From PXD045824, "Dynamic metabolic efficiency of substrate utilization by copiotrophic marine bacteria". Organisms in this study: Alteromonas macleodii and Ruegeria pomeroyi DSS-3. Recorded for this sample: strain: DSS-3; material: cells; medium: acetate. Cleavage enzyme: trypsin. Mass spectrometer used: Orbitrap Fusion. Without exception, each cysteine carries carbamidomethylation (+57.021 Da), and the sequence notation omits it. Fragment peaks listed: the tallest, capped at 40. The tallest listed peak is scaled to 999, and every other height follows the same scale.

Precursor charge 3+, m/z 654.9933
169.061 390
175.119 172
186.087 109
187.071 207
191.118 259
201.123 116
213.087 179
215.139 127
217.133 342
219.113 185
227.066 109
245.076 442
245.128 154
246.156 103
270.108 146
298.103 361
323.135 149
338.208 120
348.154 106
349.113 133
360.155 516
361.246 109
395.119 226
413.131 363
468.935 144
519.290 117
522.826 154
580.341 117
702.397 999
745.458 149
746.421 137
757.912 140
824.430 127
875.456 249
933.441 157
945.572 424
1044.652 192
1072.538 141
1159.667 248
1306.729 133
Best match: EGEDEPFDVSIIRDTIK
Posterior probability: 99%
PTMs: none | Formula: C85H135N21O32 | Calculated mass: 1961.9582 Da | Mass error: -0.1 ppm | Species: Ruegeria pomeroyi | Observed mass: 1961.958 Da
Fragment matches:
mz,ion
169.06,b2-H2O
187.07,b2
201.12,internal SI
215.14,internal TI
217.13,internal PF-CO
227.07,internal ED-H2O
245.08,internal ED
245.13,internal PF
298.10,b3-H2O
360.16,internal PFD
361.25,y3
413.13,b4-H2O
522.83,y9²⁺
580.34,y10²⁺
702.40,y12²⁺
745.46,y6
757.91,y13-H2O²⁺
824.43,y14²⁺
945.57,y8
1044.65,y9
1159.67,y10
1306.73,y11